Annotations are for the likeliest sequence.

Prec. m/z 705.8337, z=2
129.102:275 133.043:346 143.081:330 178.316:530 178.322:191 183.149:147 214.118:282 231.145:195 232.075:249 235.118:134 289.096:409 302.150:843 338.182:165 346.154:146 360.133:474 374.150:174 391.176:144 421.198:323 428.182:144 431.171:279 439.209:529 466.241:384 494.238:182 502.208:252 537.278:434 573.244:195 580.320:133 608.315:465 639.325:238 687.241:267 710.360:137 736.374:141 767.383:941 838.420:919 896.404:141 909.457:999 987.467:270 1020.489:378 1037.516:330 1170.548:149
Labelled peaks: y9 = 909.457, y7 = 767.383, y8 = 838.420, y2 = 302.150, y3 = 439.209, int. AC[Carbamidomethyl]Q = 360.133, int. C[Carbamidomethyl]Q = 289.096, y10-17 = 1020.489, imm C(cam) = 133.043, y10 = 1037.516, b2 = 143.081, y3-18 = 421.198, b3 = 214.118, int. AAC[Carbamidomethyl]Q = 431.171, b5 = 502.208, int. AC[Carbamidomethyl] = 232.075, y5 = 639.325, b6 = 573.244, b4 = 374.150, int. TVH = 338.182, a4 = 346.154, y6 = 710.360, int. HP = 235.118
Putative IDs: {"AAAC[Carbamidomethyl]QAAGATVHPW": "near certain"}
Mods: carbamidomethylation on C4 | Monoisotopic mass: 1409.6510 Da | Precursor error: +1.3 ppm | Matched intensity: 68% | Cleavages seen: 10 of 13 | From protein: IgGFc-binding protein (FCGBP, Q9Y6R7) | Observed mass: 1409.653 Da

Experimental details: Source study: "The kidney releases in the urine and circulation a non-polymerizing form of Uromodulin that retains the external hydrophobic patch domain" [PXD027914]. The biological source of the sample is Homo sapiens. Sample details: method: Orbitrap Fusion Lumos, chymotrypsin digest, EThcD. The peptides result from digestion with chymotrypsin. Fragmentation type: HCD.